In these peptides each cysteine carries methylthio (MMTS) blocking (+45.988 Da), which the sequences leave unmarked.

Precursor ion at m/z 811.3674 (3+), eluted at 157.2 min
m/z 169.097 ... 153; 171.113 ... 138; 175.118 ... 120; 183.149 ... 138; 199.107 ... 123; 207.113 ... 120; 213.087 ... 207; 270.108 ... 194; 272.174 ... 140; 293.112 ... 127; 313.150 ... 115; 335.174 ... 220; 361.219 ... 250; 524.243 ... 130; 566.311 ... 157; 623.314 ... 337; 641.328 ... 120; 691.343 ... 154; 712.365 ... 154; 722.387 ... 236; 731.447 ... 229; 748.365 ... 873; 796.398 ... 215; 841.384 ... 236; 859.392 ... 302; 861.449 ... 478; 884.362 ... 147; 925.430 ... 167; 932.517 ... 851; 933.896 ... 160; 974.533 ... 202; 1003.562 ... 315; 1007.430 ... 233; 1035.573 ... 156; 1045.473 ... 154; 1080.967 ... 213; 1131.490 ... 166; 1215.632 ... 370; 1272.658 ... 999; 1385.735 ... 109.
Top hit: FKNTYEYECSFLLGENIGMK (high)
Modified residues: only the fixed ones | Calculated monoisotopic mass: 2431.0898 Da | Error: -3.9 ppm | Share of listed intensity explained: 19% | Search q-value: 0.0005 | Neutral mass: 2431.080 Da | Order not shown by the fragments: F1-F11, E15-I17, G18-K20
Labelled peaks: y7 at 748.365; y8 at 861.449; y3 at 335.174; y9 at 974.533; y6 at 691.343

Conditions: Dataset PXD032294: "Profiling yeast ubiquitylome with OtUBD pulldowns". The sample derives from Saccharomyces cerevisiae. Sample conditions: material: whole cell lysate, affinity pulldown eluate; medium: YPD; time: mid-exponential phase. Proteolytic enzyme: trypsin. Source instrument: Q Exactive.